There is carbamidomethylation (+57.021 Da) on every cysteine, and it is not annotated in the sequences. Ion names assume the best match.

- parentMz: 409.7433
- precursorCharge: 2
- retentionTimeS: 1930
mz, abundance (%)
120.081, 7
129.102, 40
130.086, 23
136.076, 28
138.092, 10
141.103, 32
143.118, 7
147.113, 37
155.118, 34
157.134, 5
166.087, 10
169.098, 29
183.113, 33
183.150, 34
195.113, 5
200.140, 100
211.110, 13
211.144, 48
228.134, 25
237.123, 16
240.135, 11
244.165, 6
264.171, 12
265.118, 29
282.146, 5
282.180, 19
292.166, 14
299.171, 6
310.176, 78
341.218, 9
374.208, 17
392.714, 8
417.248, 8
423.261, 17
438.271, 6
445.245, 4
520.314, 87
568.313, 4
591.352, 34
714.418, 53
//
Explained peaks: 147.113 is y1 +K | 310.176 is y2 +Y | 423.261 is y3 +L | 520.314 is y4 +P | 591.352 is y5 +A | 228.134 is b2 +NL | 299.171 is b3 +A | 129.102 is y1-H2O | 130.086 is y1-NH3 | 292.166 is y2-H2O | 211.110 is b2-NH3 | 282.146 is b3-NH3 | 200.140 is a2 | 141.103 is int(AP-CO) | 169.098 is int(AP) | 183.150 is int(PL-CO) | 211.144 is int(PL) | 282.180 is int(LAP) | 374.208 is int(PLY) | 445.245 is int(APLY) | 136.076 is Imm-Y
Peptide matches:
- NLAPLYK (0.99)
Modified residues: none | Mass error: +2.8 ppm | Share of listed intensity explained: 72% | Bond coverage: 5 of 6 | Source protein: Oligopeptidase F (pepF, S5ZZB5) | Position in protein: 288-294 | Precursor neutral mass: 817.472 Da

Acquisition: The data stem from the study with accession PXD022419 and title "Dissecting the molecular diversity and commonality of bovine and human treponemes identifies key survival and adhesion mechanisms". Conditions of this sample: organism: Treponema pedis; material: cell pellet. Enzyme: trypsin. The mass spectrometer was Q Exactive.